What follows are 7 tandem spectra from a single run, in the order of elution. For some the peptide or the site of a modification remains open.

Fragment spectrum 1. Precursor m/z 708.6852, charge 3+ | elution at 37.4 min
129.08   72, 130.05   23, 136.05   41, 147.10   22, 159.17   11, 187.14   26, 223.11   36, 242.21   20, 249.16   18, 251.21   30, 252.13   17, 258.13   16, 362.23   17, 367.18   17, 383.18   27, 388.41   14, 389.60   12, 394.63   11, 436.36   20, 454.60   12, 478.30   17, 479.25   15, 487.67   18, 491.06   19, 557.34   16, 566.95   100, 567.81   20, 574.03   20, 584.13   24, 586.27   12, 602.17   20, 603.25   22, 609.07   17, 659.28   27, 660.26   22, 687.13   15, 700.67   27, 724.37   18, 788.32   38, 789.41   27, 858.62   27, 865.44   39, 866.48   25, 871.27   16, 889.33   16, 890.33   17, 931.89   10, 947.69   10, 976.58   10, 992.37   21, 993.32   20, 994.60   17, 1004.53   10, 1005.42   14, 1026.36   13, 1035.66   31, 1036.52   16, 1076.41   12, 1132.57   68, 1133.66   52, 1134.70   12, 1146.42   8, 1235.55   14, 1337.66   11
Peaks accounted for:
* 147.10 = y1
* 865.44 = y7
* 1035.66 = y9
* 1132.57 = y10
* 566.95 = y10++
* 1235.55 = y11
* 251.21 = b2
* 602.17 = b5
* 659.28 = b6
* 788.32 = b7
* 394.63 = b7++
* 889.33 = b8
* 992.37 = b9
* 1146.42 = b11
* 574.03 = b11++
* 129.08 = y1-H2O
* 258.13 = y2-NH3
* 724.37 = y13-H2O++
* 871.27 = b8-H2O
* 487.67 = b9-H2O++
* 223.11 = a2
* 136.05 = immonium Y
* 866.48 = y7 M+1
* 1036.52 = y9 M+1
* 1133.66 = y10 M+1
Matches:
1. HITSYGETCPGLDQYAIKK, 99%
Modified residues: none | Precursor error: -0.9 ppm | Intensity explained: 54% | Order taken from the database: H1-I2, T3-Y5, D13-K18

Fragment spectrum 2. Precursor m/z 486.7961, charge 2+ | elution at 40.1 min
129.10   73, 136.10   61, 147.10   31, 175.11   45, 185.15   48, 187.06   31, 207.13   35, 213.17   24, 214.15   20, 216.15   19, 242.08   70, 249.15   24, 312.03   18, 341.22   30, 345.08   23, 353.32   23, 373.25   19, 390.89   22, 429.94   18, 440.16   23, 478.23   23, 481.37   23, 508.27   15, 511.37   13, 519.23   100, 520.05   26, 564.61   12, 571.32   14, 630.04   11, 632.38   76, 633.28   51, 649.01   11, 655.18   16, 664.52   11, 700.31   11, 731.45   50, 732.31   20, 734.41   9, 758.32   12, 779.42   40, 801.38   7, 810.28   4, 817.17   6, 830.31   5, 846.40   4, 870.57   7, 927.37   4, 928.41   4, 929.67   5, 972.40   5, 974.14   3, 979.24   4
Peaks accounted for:
* 175.11 = y1
* 519.23 = y5
* 632.38 = y6
* 731.45 = y7
* 129.10 = b2
* 242.08 = b3
* 341.22 = b4
* 511.37 = b6
* 520.05 = y5 M+1
* 732.31 = y7 M+1
Matches:
1. GALVLGSSLR, 95%
Modified residues: none | Precursor error: +1.3 ppm | Intensity explained: 40% | Order taken from the database: G1-A2, S7-L9

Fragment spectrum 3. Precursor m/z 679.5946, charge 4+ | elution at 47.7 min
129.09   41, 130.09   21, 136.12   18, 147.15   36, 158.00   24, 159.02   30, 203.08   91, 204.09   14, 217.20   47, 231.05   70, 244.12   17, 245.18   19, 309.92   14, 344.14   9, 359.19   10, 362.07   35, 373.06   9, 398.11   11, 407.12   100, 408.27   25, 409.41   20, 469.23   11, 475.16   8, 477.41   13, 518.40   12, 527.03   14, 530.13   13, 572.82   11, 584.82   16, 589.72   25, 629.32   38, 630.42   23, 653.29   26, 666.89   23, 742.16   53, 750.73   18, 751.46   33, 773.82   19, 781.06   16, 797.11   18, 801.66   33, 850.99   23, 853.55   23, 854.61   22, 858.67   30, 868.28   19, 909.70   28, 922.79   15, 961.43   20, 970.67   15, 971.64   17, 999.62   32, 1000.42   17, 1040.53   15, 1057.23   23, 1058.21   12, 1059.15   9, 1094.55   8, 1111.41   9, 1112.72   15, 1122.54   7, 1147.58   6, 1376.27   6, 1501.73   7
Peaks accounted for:
* 147.15 = y1
* 309.92 = y2
* 407.12 = y3
* 629.32 = y11++
* 750.73 = y14++
* 801.66 = y15++
* 858.67 = y16++
* 572.82 = y16+++
* 922.79 = y17++
* 999.62 = y19++
* 666.89 = y19+++
* 1057.23 = y20++
* 231.05 = b2
* 362.07 = b3
* 475.16 = b4
* 129.09 = y1-H2O
* 344.14 = b3-H2O
* 203.08 = a2
* 136.12 = immonium Y
* 408.27 = y3 M+1
Matches:
1. MVMIQDGPQNTGADKPLRIAGDPYK, 99%
Modified residues: none | Precursor error: -1.0 ppm | Intensity explained: 46% | Order taken from the database: M1-V2, G7-P8, G12-D14, K15-D22

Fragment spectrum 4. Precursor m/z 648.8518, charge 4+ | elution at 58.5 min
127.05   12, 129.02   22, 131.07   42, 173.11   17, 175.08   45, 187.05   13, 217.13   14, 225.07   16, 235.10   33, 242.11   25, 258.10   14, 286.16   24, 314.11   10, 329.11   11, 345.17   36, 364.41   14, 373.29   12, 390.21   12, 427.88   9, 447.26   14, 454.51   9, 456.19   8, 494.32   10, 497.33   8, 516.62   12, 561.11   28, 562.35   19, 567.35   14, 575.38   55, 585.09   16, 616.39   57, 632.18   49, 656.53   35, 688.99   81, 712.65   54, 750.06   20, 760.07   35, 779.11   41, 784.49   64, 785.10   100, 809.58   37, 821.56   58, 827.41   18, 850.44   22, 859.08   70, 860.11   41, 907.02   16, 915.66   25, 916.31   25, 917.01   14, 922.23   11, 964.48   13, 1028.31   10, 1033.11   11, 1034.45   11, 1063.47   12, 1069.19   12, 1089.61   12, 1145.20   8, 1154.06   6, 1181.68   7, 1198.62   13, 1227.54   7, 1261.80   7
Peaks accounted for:
* 175.08 = y1
* 345.17 = y5++
* 454.51 = y11+++
* 760.07 = y13++
* 809.58 = y14++
* 859.08 = y15++
* 915.66 = y16++
* 688.99 = y18+++
* 712.65 = y19+++
* 784.49 = y21+++
* 827.41 = y22+++
* 242.11 = b2
* 329.11 = b3
* 821.56 = b16++
* 225.07 = b2-NH3
* 314.11 = y2-NH3 or b6++
* 656.53 = y17+++ or b13-H2O++
Matches:
1. LQSEAPHIVVGTPGRVFDMLNRR, 99%
Modified residues: none | Precursor error: +1.0 ppm | Intensity explained: 40% | Order taken from the database: P6-H7, G11-T12, P13-V16, F17-D18, M19-R22

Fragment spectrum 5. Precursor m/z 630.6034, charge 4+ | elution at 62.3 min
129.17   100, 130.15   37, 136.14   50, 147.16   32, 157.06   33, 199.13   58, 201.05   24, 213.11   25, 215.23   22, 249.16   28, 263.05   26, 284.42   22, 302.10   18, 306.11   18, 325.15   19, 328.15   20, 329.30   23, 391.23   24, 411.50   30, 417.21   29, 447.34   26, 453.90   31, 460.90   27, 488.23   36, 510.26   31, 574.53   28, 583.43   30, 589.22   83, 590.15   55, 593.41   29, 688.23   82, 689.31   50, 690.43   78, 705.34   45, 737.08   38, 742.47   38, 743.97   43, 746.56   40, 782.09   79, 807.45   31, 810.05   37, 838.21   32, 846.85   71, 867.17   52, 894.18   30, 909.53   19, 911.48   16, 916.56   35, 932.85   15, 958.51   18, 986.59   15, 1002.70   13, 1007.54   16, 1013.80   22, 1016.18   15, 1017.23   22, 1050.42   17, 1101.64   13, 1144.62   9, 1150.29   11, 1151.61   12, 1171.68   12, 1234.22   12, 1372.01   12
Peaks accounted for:
* 147.16 = y1
* 417.21 = y4
* 488.23 = y5
* 589.22 = y6
* 688.23 = y7
* 958.51 = y10
* 810.05 = b14++
* 867.17 = b15++
* 916.56 = b16++
* 1151.61 = b21++
* 129.17 = y1-H2O
* 201.05 = y2-NH3
* 328.15 = y3-H2O
* 807.45 = b6-H2O
* 737.08 = b12-H2O++
* 1007.54 = b18-H2O++
* 249.16 = a2
* 136.14 = immonium Y
Matches:
1. YIKEKYPDLQVIAGNVVTAAQAK, 99%
Modified residues: none | Precursor error: +2.0 ppm | Intensity explained: 35% | Order taken from the database: Y1-A13, A20-Q21

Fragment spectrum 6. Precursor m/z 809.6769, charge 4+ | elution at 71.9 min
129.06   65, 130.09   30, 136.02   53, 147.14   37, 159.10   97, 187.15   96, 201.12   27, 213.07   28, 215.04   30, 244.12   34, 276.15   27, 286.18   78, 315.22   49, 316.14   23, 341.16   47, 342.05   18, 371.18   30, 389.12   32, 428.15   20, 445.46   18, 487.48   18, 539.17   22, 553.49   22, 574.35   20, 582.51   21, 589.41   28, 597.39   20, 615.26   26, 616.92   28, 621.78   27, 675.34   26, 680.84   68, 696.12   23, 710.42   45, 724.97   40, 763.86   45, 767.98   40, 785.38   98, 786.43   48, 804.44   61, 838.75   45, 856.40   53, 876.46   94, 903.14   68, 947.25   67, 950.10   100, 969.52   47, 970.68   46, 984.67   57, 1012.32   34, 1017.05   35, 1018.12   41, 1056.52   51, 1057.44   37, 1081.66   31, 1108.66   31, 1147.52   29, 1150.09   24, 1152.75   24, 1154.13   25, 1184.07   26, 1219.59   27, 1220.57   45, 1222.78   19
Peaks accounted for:
* 147.14 = y1
* 389.12 = y3
* 785.38 = y7
* 856.40 = y8
* 969.52 = y9
* 1056.52 = y10
* 1219.59 = y11
* 903.14 = y25+++
* 187.15 = b2
* 286.18 = b3
* 675.34 = b13++
* 724.97 = b14++
* 838.75 = b16++
* 950.10 = b27+++
* 129.06 = y1-H2O
* 1147.52 = y21-H2O++
* 159.10 = a2
* 589.41 = b11++ or y5
* 136.02 = immonium Y
* 786.43 = y7 M+1
* 1057.44 = y10 M+1
Matches:
1. SVVLMSHLGRPDGVPMPDKYSLAPVAEELK, 99%
Modified residues: none | Precursor error: +0.1 ppm | Intensity explained: 44% | Order taken from the database: S1-V2, L4-M5, S6-G13, P15-M16, P17-K19, P24-E27, E28-L29

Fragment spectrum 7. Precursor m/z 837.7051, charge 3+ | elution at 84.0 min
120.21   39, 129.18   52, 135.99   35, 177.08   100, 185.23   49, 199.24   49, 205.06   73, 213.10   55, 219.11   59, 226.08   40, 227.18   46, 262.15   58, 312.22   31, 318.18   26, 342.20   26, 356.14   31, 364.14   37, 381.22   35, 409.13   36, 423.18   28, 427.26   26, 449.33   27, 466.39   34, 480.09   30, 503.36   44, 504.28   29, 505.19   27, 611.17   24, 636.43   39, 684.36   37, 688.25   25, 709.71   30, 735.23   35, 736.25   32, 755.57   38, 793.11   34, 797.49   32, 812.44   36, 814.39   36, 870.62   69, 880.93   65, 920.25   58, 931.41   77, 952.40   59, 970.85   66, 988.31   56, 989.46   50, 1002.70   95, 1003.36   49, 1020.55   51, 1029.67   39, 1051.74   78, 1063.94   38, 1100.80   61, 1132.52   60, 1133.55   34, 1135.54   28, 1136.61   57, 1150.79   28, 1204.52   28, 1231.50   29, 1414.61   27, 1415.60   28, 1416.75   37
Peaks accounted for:
* 318.18 = y3
* 449.33 = y4
* 952.40 = y17++
* 1002.70 = y18++
* 205.06 = b2
* 262.15 = b3
* 409.13 = b4
* 931.41 = b17++
* 129.18 = y1-H2O
* 177.08 = a2
* 120.21 = immonium F
Matches:
1. GFGFVTFENVDDAKDAM(ox)MAMNGK, 50%
2. GFGFVTFENVDDAKDAMM(ox)AMNGK, 35%
3. anything else, 15%
Protein's organism: Xenopus laevis

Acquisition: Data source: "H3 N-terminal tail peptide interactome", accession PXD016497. Source species: Xenopus laevis. The proteins were cleaved with trypsin. Peptides were fragmented with HCD and the spectra were recorded on Orbitrap Fusion. The fragment scans are low resolution (about ±0.5 m/z).